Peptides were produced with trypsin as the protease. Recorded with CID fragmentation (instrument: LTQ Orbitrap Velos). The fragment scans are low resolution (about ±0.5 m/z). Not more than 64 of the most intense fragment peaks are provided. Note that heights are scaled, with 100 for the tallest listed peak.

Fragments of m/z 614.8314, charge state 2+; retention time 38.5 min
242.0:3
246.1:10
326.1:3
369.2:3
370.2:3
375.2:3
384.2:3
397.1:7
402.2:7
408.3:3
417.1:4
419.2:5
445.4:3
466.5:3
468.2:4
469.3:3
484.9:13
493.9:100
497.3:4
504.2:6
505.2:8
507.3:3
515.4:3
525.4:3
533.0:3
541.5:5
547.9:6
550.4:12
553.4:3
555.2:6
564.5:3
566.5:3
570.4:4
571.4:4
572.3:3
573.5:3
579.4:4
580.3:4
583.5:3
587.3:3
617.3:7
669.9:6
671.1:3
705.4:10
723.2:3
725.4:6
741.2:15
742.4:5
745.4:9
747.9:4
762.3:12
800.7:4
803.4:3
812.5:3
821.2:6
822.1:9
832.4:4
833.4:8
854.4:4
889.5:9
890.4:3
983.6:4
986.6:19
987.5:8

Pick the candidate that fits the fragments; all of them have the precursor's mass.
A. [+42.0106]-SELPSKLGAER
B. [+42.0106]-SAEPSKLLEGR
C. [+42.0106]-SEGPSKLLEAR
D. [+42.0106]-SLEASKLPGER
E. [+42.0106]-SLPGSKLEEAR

(E)

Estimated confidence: confident, 99%
Explained peaks: 246.1 y2 | 369.2 a4 | 375.2 y3 | 484.9 y9-H2O 2+ | 493.9 y9 2+ | 504.2 y4 | 550.4 y10 2+ | 617.3 y5 | 725.4 b7 | 745.4 y6 | 832.4 y7 | 854.4 b8 | 889.5 y8 | 890.4 y8 iso1 | 983.6 b9 | 986.6 y9 | 987.5 y9 iso1